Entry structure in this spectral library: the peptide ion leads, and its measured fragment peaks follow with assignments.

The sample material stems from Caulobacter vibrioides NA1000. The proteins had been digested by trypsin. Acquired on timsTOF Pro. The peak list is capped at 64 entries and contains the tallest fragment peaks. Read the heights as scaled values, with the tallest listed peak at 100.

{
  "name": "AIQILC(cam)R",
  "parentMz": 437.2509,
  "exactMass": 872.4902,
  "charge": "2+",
  "mzs": [224.140,225.196,242.155,249.847,266.116,268.109,275.122,296.198,313.186,318.123,321.201,328.646,335.148,336.190,339.212,343.186,348.602,357.229,360.195,360.722,365.804,375.162,388.200,395.197,407.223,413.205,428.180,429.317,431.205,435.161,441.191,448.235,452.256,482.200,483.181,495.149,497.181,498.142,509.148,511.280,516.185,529.289,544.302,560.350,561.317,562.337,565.328,581.346,584.200,584.338,599.382,601.407,654.338,658.833,663.324,671.365,672.349,674.337,689.374,708.222,716.436,717.433,752.373,812.281],
  "intensities": [2.3,2.4,2.0,2.5,2.4,2.3,2.1,2.2,2.1,16.1,2.7,3.6,15.7,11.7,4.0,2.2,3.3,2.2,2.7,2.9,3.8,2.0,3.7,2.6,4.2,6.4,3.2,2.4,8.2,2.6,2.3,55.1,2.0,3.2,2.2,2.5,2.4,2.2,2.0,2.3,2.4,2.5,2.1,2.0,64.9,2.3,2.6,4.4,2.2,2.2,2.0,2.7,2.6,2.3,2.4,3.7,29.6,2.0,100.0,2.0,2.5,3.1,2.2,4.5],
  "ion": ["","","","","","","","","b3","y2-NH3","","","y2","","","","","","","","","","","","","","","","y3-NH3","","","y3","","","","","","","","","","","","","y4","","","","","","","","","","","","y5-NH3","","y5","","","","",""]
}
Assignment confidence: 99%

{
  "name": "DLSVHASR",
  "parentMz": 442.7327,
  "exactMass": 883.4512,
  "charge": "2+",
  "mzs": [202.126,209.102,214.121,230.154,237.132,245.127,261.154,262.150,285.167,288.157,297.186,298.148,311.168,311.660,316.146,317.158,328.677,333.187,333.197,336.164,379.209,413.773,425.226,433.214,433.732,444.493,446.445,452.233,453.224,461.249,470.248,471.529,474.173,497.220,498.230,516.302,552.282,560.324,569.323,570.298,570.318,571.289,600.840,613.369,639.299,639.315,639.343,656.340,656.377,656.413,657.368,666.326,779.434,811.402],
  "intensities": [8.2,19.1,3.3,13.2,13.0,8.0,15.0,13.5,18.2,11.9,13.7,9.3,16.1,25.2,25.6,8.7,18.7,44.0,10.6,12.6,10.2,15.6,14.3,13.5,33.6,4.1,3.9,10.0,38.2,27.1,95.7,3.5,9.3,8.9,12.8,8.2,24.5,10.0,21.9,10.6,20.2,6.7,11.7,9.1,10.2,7.8,15.8,100.0,5.2,10.0,96.3,8.9,15.0,7.2],
  "ion": ["","internal HA","","","internal VH","y2-NH3","","y2","","a3","","","","","b3","","y6++","y3","","","","","","","precursor-H2O++","","","y4-H2O","y4-NH3","","y4","","","","","","b5","","y5","","","","","","","y6-NH3","","y6","","","","","",""]
}
Assignment confidence: 99%

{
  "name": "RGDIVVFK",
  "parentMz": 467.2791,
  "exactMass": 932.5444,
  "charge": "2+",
  "mzs": [240.148,259.144,259.151,270.110,276.164,294.182,301.149,311.213,312.122,312.133,312.153,314.139,329.155,340.191,359.198,383.199,393.247,393.259,413.806,414.250,426.219,441.258,442.241,458.261,459.281,462.917,496.288,497.296,513.315,523.270,523.294,524.311,537.430,540.321,541.308,545.297,559.316,571.304,595.358,596.390,597.386,601.306,606.412,612.383,613.359,615.406,621.270,623.357,639.399,640.377,642.371,685.387,722.364,743.456,743.476,759.454,769.360,771.422,787.409,787.446,804.464,875.510,916.525,933.551],
  "intensities": [2.4,1.3,1.2,2.0,2.9,24.0,1.2,1.1,2.1,1.7,1.3,1.2,32.5,1.2,1.5,3.5,5.0,3.5,3.6,4.0,1.7,4.9,33.1,2.8,1.2,2.0,1.2,1.5,33.8,8.3,1.8,3.6,1.3,3.8,100.0,1.1,1.4,1.4,5.0,1.4,1.2,1.3,1.2,70.3,3.7,1.4,1.2,5.9,2.4,94.5,2.5,1.8,1.2,1.9,1.5,32.5,2.9,1.7,1.6,27.1,7.9,1.3,4.7,87.5],
  "ion": ["","","","","","y2","","","","b3-NH3","","","b3","","","","y3","","","","","","b4","","","","","","a5","","b5-H2O","","","","b5","","","","","","","","","a6","","","","b6-NH3","","b6","","","","","","a7","","","","b7","","","","precursor"]
}
Assignment confidence: 99%